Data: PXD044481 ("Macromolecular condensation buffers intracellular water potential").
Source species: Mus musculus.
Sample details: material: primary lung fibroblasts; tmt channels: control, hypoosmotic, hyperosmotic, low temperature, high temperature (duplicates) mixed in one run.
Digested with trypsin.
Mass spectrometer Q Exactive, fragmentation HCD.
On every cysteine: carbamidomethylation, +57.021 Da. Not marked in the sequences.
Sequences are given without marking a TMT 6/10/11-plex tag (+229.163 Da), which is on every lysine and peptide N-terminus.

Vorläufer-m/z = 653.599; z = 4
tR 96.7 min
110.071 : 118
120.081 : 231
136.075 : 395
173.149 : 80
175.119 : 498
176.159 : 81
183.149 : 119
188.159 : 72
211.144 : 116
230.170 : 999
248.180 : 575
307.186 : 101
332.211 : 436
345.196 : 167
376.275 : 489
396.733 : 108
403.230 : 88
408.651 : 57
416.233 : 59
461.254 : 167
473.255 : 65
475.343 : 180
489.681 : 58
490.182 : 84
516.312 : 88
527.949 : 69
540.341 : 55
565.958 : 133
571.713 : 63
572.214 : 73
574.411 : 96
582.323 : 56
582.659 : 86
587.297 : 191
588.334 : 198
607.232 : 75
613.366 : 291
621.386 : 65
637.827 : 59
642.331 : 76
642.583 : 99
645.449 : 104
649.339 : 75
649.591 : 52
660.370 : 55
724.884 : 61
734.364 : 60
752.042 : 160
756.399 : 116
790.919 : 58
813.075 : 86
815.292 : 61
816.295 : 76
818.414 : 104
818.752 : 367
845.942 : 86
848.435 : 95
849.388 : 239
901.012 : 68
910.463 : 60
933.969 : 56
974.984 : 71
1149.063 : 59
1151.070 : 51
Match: DAGNFDQNKLEEEMRK, confident
Modified residues: only the fixed ones
Matched intensity: 43%
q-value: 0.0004
Organism: Mus musculus
Precursor neutral mass: 2610.367 Da
What each peak is: 120.081 = imm(F); 230.170 = tag ion; 332.211 = y3(2+); 345.196 = b1; 376.275 = y1; 396.733 = y4(2+); 416.233 = b2; 461.254 = y5(2+); 473.255 = b3; 582.323 = y7(2+); 587.297 = b4; 588.334 = y10(3+); 649.339 = parent-17(4+); 649.591 = parent-17(4+) isotope; 724.884 = b9(2+); 734.364 = b5; 756.399 = y15(3+); 845.942 = b11(2+); 849.388 = b6; 910.463 = b12(2+); 974.984 = b13(2+)